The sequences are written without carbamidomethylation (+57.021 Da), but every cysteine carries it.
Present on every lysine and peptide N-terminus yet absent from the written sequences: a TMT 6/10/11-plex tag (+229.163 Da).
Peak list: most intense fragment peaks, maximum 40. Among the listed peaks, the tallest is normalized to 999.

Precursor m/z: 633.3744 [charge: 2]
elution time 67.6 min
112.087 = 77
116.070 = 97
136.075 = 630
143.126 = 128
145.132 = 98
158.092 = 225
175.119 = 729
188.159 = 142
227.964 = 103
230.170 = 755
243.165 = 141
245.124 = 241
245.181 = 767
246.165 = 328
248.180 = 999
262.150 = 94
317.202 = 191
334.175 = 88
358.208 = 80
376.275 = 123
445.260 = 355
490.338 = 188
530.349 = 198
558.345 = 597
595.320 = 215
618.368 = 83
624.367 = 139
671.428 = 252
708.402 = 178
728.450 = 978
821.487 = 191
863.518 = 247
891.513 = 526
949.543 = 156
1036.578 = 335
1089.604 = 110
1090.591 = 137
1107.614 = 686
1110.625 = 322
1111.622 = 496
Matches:
#1 SQLLGYISR	very strong
Modified residues: only the fixed ones
Chemical formula: C54[13C]4H97N14[15N]O16
Calculated monoisotopic mass: 1264.7342 Da
Backbone bonds with an ion: 8 of 8
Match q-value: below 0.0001
Protein match: DNA replication licensing factor Mcm7 (Mcm7, Q9XYU0)
Protein positions: 388-396
Protein's organism: Drosophila melanogaster
Measured neutral mass: 1264.734 Da
Fragment assignments: 175.119 is y(1) | 262.150 is y(2) | 595.320 is y(5) | 708.402 is y(6) | 821.487 is y(7) | 949.543 is y(8) | 317.202 is b(1) | 445.260 is b(2) | 558.345 is b(3) | 671.428 is b(4) | 728.450 is b(5) | 891.513 is b(6) | 158.092 is y(1)-NH3 | 245.124 is y(2)-NH3 | 358.208 is y(3)-NH3 | 530.349 is a(3) | 863.518 is a(6) | 624.367 is prec-H2O++ | 334.175 is int(LGY) | 112.087 is immonium R-NH3 | 136.075 is immonium Y | 230.170 is tag ion

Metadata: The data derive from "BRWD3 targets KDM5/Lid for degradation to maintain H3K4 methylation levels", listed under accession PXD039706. The origin of the sample is Drosophila melanogaster. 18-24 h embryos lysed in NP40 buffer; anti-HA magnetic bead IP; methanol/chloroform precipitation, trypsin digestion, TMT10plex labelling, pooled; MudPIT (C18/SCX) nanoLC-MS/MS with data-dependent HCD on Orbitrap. Conditions of this sample: material: embryos; time: 18-24 h after egg laying; extract: anti-HA immunoprecipitation; mixed conditions: BRWD3-HA IP and Oregon-R control IP, 3 replicates each. The peptides result from digestion with trypsin. The measurements used Orbitrap Fusion as the mass spectrometer and HCD for fragmentation.